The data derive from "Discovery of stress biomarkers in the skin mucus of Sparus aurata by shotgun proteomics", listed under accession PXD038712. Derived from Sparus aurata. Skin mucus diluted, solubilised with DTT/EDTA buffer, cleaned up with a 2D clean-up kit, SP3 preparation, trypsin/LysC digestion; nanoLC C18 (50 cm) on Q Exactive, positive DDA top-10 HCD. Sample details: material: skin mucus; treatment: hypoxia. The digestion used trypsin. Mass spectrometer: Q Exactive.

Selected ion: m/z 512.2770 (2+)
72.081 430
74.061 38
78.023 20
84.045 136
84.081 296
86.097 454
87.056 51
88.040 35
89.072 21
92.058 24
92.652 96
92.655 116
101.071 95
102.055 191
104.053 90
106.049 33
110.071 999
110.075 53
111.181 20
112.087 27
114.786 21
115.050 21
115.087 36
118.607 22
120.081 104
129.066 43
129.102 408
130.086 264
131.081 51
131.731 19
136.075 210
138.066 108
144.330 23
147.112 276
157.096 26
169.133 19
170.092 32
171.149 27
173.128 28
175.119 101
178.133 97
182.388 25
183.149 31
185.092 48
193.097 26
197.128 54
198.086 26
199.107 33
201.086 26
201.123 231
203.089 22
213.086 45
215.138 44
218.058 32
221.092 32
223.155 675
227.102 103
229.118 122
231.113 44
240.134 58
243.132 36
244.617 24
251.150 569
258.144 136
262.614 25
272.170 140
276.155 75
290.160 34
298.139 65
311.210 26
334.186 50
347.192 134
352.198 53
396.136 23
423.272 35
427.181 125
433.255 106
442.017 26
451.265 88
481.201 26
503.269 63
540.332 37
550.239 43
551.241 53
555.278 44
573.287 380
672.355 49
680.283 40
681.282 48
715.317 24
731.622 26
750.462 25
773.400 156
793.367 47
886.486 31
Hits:
#1 HLTVPEAEK, 99%
Formula: C45H74N12O15
Calculated monoisotopic mass: 1022.5397 Da
Bonds covered: 7 of 8
Observed mass: 1022.539 Da
Order not shown by the fragments: P5-E6
Assigned peaks:
72.081 → immonium V
74.061 → immonium T
84.045 → immonium E-H2O
84.081 → immonium K-NH3
86.097 → immonium L/I
102.055 → immonium E
110.071 → immonium H
129.102 → y1-H2O
130.086 → y1-NH3
147.112 → y1
169.133 → internal VP-CO
173.128 → internal TV-CO
197.128 → internal VP
199.107 → internal PE-CO
201.086 → internal EA
201.123 → internal TV
215.138 → internal LT
223.155 → a2
227.102 → internal PE
251.150 → b2
258.144 → y2-H2O
276.155 → y2
298.139 → internal PEA
334.186 → b3-H2O
347.192 → y3
352.198 → b3
423.272 → a4
427.181 → internal PEAE
433.255 → b4-H2O
451.265 → b4
503.269 → prec-H2O++
555.278 → y5-H2O
573.287 → y5
672.355 → y6
773.400 → y7
886.486 → y8